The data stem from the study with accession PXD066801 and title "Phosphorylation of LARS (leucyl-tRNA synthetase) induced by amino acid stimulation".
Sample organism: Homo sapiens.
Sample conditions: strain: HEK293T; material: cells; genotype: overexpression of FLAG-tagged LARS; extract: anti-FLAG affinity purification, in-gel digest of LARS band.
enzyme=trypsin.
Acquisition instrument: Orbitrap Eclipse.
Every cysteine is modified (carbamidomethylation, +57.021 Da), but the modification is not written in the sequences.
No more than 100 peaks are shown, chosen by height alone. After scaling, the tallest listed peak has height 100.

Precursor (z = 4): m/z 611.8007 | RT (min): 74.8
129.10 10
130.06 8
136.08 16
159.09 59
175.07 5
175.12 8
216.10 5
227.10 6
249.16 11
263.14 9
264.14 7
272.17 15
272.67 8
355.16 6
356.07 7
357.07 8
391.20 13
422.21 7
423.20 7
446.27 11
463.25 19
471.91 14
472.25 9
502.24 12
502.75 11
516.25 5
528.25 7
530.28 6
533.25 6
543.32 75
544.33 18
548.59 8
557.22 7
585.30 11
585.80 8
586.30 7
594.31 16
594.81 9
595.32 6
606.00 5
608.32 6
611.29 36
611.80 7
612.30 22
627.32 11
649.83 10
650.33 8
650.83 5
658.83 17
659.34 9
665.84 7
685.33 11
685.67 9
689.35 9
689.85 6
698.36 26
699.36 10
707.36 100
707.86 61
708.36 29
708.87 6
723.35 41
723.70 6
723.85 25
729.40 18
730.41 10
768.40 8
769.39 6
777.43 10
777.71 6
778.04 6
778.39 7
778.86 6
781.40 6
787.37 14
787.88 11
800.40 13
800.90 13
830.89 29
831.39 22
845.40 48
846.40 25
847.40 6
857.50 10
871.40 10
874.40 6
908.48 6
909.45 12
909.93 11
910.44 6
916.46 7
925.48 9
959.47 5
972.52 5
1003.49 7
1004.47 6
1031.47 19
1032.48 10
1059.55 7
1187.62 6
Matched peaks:
- 175.12: y1
- 446.27: y4
- 543.32: y5
- 272.17: y5^2
- 729.40: y6
- 857.50: y7
- 972.52: y8
- 1059.55: y9
- 530.28: y9^2
- 1187.62: y10
- 594.31: y10^2
- 658.83: y11^2
- 707.36: y12^2
- 471.91: y12^3
- 800.40: y13^2
- 909.45: y15^2
- 685.33: y17^3
- 723.35: y18^3
- 777.71: y19^3
- 391.20: b3
- 528.25: b4
- 627.32: b5
- 698.36: b6
- 845.40: b7
- 423.20: b7^2
- 1031.47: b8
- 516.25: b8^2
- 585.30: y10-18^2
- 649.83: y11-18^2
- 781.40: b7-64
- 249.16: a2
- 1003.49: a8
- 611.80: parent^4
- 216.10: int. QS
- 227.10: int. PE
- 355.16: int. PEQ
- 557.22: int. PEQSD
- 136.08: immonium Y
- 159.09: immonium W
- 272.67: y5^2 13C
- 472.25: y12^3 13C
- 544.33: y5 13C
- 585.80: y10-18^2 13C
- 586.30: y10-18^2 13C2
- 594.81: y10^2 13C
- 650.33: y11-18^2 13C
- 650.83: y11-18^2 13C2
- 659.34: y11^2 13C
- 699.36: b6 13C
- 707.86: y12^2 13C
- 708.36: y12^2 13C2
- 730.41: y6 13C
- 778.04: y19^3 13C
- 800.90: y13^2 13C
- 846.40: b7 13C
- 847.40: b7 13C2
- 1032.48: b8 13C
ID: LYNHVAM[Oxidation]WPEQSDKWPTAVR (99%)
Mods: oxidation on M7
Chemical formula: C111H162N30O31S
Error: -0.2 ppm
Share of listed intensity explained: 68%
Source protein: Leucine--tRNA ligase, cytoplasmic (LARS1, Q9P2J5)
Location: 686-705
Observed mass: 2443.174 Da
Peptide ends: one end was not made by the enzyme
Order not fixed by the main ion series: T17-V19